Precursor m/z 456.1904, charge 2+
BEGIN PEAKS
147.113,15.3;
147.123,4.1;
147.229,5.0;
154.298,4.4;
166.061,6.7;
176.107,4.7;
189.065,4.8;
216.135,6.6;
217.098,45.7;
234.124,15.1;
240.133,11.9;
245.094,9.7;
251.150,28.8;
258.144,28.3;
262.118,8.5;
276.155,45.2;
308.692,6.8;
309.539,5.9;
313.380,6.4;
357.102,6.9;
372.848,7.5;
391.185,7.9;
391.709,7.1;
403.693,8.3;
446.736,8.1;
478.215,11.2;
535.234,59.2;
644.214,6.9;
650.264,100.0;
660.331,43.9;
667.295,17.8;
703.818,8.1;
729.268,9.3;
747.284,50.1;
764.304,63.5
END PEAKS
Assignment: FNDGSDEK
Probability: 99%
Mods: none
Calculated mass: 910.3668 Da
Precursor mass error: -0.7 ppm
Share of listed intensity explained: 61%
Backbone bonds with an ion: 7 of 7
From protein: ATP synthase F(1) complex subunit alpha, mitochondrial (ATP5F1A, P25705)
Residues: 232-239
Protein's organism: Homo sapiens
Neutral mass: 910.366 Da
Stretches of unproven order: none
Interpreted peaks: y1 = 147.113, a2 = 234.124, b2-17 = 245.094, y2-18 = 258.144, b2 = 262.118, y2 = 276.155, y3 = 391.185, y4 = 478.215, y5 = 535.234, y6 = 650.264, y7-17 = 747.284, y7 = 764.304

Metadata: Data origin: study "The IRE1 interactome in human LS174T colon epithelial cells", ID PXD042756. The sample was obtained from Homo sapiens. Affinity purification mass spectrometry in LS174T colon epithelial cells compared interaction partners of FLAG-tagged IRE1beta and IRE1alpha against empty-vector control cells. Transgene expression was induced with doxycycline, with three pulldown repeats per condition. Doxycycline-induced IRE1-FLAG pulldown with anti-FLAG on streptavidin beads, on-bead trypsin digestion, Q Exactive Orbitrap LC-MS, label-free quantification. Sample conditions: strain: LS174T; material: colon epithelial cell line. For digestion, trypsin was used. For these measurements the instrument was Q Exactive. Fragments with a clear isotope pattern were recalculated as singly charged ions.